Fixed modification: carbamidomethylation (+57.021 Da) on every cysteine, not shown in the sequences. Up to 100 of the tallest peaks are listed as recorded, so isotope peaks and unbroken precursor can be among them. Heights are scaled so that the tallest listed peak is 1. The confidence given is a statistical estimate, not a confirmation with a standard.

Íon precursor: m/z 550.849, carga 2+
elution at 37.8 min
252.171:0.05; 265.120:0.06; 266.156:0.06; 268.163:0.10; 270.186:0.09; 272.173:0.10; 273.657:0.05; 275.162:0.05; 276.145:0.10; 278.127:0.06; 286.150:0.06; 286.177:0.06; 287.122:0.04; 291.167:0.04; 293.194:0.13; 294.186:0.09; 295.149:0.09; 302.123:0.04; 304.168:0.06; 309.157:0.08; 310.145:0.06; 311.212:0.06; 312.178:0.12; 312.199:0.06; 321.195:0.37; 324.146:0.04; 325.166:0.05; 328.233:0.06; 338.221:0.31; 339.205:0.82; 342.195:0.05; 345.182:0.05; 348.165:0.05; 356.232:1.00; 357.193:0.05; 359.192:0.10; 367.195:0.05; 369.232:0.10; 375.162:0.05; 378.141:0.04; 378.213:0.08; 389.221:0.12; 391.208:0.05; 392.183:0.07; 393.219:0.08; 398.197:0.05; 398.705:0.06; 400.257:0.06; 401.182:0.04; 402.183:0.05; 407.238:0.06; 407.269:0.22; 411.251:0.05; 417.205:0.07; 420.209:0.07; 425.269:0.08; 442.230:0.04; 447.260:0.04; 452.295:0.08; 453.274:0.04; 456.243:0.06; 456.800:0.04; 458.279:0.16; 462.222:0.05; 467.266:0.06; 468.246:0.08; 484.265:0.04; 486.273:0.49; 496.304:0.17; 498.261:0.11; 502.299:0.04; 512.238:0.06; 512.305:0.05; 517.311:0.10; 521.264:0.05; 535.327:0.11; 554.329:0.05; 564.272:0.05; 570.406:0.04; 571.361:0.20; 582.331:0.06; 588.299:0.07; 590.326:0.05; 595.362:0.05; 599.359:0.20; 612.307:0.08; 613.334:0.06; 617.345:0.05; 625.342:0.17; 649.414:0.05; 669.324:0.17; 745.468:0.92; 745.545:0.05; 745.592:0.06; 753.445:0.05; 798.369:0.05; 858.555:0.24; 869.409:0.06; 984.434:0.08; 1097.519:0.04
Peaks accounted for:
b3: 356.232
y6: 745.468
b3-NH3: 339.205
internal PLQF: 486.273
b3-H2O: 338.221
y7: 858.555
y3: 407.269
internal PLQFI: 599.359
internal LQF: 389.221
y4: 535.327
y4++: 268.163
a3: 328.233
First choice: NKIPLQFIK (very likely)
Modifications: none; Formula: C53H89N13O12; Calculated mass: 1099.6754 Da; Explained intensity: 42%; Observed mass: 1099.683 Da
Looks chimeric with: TALTYIDAEGNWHR (3+, m/z 549.61): b3 286.177, y2 312.178, y3 498.261, y4 612.307, y5 669.324, y6 798.369, y7 869.409, y8 984.434, y9 1097.519

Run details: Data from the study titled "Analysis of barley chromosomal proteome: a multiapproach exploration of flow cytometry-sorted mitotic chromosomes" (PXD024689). The sample originates from Hordeum vulgare. Conditions of this sample: strain: Morex. Proteins were proteolysed with trypsin. Data acquired on maXis.